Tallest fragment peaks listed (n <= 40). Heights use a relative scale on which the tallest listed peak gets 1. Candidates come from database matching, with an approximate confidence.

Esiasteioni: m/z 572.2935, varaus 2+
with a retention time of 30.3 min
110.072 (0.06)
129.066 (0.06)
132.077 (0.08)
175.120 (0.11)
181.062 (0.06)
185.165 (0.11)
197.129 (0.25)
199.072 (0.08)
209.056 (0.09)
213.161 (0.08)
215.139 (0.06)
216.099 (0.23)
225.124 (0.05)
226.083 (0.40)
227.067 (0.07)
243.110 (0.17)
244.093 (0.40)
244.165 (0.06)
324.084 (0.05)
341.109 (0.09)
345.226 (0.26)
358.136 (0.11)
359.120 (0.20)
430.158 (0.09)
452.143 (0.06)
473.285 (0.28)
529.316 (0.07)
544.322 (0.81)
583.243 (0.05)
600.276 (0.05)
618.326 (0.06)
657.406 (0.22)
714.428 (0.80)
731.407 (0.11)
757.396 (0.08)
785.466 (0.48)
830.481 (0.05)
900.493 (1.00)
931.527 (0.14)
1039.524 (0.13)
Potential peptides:
1) N(+0.98)QDAGLAQGLR, probability 75%
2) NQ(+0.98)DAGLAQGLR, probability 25%
Precursor neutral mass: 1142.572 Da
Labelled peaks under the best match:
- y(9), 900.49
- y(5), 544.32
- y(7), 714.43
- y(8), 785.47
- b(2)-H2O, 226.08
- b(2), 244.09
- y(4), 473.29
- y(3), 345.23
- a(2), 216.10
- y(6), 657.41
- b(3), 359.12
- y(1), 175.12
- b(4), 430.16
- b(3)-H2O, 341.11
- b(2)-NH3, 227.07
- int. AG, 129.07
- b(6)-NH3, 583.24

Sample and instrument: The sample was sourced from Homo sapiens. The enzyme used for digestion was trypsin. Fragmentation = HCD.